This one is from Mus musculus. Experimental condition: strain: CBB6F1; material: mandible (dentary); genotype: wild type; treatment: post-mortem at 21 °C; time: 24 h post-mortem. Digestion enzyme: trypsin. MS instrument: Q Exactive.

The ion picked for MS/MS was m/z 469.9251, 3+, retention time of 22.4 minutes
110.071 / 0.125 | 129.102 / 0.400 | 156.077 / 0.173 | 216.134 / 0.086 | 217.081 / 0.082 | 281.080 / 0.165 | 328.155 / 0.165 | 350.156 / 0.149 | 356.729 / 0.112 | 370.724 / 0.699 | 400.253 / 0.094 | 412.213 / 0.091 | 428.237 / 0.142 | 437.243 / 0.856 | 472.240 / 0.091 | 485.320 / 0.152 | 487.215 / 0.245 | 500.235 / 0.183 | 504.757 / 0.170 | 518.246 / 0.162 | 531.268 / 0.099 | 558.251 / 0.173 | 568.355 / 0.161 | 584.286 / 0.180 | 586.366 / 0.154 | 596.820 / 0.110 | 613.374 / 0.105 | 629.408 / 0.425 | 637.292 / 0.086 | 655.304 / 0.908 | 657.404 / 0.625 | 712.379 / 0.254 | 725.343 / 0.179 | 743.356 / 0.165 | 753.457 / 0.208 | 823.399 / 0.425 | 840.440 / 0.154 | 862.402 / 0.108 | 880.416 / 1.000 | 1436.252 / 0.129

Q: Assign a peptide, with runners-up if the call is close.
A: SKALKGPAPAHGHH
Est. probability: 0.98

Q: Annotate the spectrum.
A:
* 110.071 = immonium H
* 156.077 = y1
* 216.134 = b2
* 328.155 = y6^2+
* 350.156 = y3
* 400.253 = b4
* 487.215 = y4
* 500.235 = internal PAHGH
* 504.757 = y10^2+
* 531.268 = internal PAPAHG
* 558.251 = y5
* 596.820 = y12^2+
* 655.304 = y6
* 753.457 = b8
* 823.399 = y8
* 880.416 = y9

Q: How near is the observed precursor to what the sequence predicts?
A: m/z calculated: 469.9250. Resulting error: +0.3 ppm.

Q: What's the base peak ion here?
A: The peak at m/z 880.416 is assigned to y9, which represents the last 9 residues (GPAPAHGHH), charge 1+.